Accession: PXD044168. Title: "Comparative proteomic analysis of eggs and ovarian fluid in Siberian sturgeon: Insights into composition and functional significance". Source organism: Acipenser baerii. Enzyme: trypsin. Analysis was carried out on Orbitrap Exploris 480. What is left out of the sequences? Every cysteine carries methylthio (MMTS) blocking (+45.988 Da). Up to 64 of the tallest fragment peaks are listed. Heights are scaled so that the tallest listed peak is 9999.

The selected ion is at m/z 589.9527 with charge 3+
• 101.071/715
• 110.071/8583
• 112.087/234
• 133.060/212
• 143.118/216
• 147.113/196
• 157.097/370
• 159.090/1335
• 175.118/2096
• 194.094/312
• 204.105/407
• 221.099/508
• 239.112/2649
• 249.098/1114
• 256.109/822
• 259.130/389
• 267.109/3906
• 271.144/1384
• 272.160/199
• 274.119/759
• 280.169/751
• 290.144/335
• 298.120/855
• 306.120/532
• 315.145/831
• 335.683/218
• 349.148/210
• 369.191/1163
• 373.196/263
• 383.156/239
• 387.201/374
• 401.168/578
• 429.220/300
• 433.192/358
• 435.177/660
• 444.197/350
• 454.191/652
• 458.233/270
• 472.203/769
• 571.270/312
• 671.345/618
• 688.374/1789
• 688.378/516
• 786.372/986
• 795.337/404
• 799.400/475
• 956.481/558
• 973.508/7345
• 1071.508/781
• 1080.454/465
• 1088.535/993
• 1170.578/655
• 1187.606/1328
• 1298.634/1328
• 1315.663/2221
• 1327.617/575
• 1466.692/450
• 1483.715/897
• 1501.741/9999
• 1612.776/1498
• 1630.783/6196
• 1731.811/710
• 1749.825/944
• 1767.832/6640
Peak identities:
  1501.741 y12+
  110.071 imm H
  973.508 y8+
  1767.832 prec+
  1630.783 y13+
  267.109 b2+
  239.112 a2+
  1315.663 y11+
  175.118 y1+
  688.374 y5+
  1612.776 y13-H2O+
  159.090 imm W
  1187.606 y10+
  1298.634 y11-NH3+
  249.098 b2-H2O+
  1088.535 y9+
  786.372 y6-NH3+
  1483.715 y12-H2O+
  315.145 WQ internal
  1071.508 y9-NH3+
  280.169 y4++
  101.071 imm Q
  435.177 b3-H2O+
  1170.578 y10-NH3+
  671.345 y5-NH3+
  401.168 N(deam)GLD internal
  956.481 y8-NH3+
  795.337 b6+
  290.144 y2+
  429.220 y3-NH3+
  112.087 imm R-NH3
  335.683 y5-H2O++
Putative IDs:
- HEWQVN(deam)GLDEIRDR: 99%
Mods: deamidation on N6; Error: +1.5 ppm; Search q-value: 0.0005; Order not fixed by the main ion series: G7-D9, I11-R12